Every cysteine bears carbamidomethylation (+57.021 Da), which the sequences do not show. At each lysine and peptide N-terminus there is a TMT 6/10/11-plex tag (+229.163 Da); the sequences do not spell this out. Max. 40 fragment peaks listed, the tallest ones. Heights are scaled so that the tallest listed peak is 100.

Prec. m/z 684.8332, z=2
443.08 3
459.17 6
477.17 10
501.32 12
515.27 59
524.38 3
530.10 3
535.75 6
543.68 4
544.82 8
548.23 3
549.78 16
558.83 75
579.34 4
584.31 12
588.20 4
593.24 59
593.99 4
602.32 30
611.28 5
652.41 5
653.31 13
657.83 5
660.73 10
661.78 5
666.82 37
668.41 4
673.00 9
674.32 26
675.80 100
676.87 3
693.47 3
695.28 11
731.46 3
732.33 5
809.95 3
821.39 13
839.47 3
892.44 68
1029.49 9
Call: SIEDFAHSSF (confidence 99%)
Elemental formula: C59[13C]4H90N13[15N]O20
Error: -3.1 ppm
Explained intensity: 62%
Measured neutral mass: 1367.652 Da
Order not fixed by the main ion series: S1-D4
Fragment matches: 477.17 y4 | 548.23 y5 +A | 695.28 y6 +F | 674.32 b4 | 821.39 b5 +F | 892.44 b6 +A | 1029.49 b7 +H | 515.27 b7^2+ | 558.83 b8^2+ +S | 602.32 b9^2+ +S | 459.17 y4-H2O | 675.80 prec-H2O^2+

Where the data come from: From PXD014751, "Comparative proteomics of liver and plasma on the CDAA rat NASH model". Sample source (organism): Rattus norvegicus. The sample: strain: Han Wistar (RjHan:WI); time: 12 weeks on diet; diet: CDAA and CSAA animals mixed in one TMT plex. The digestion used trypsin. MS2 spectra: CID, acquired on Orbitrap Fusion Lumos. Fragment tolerance: 0.5 m/z.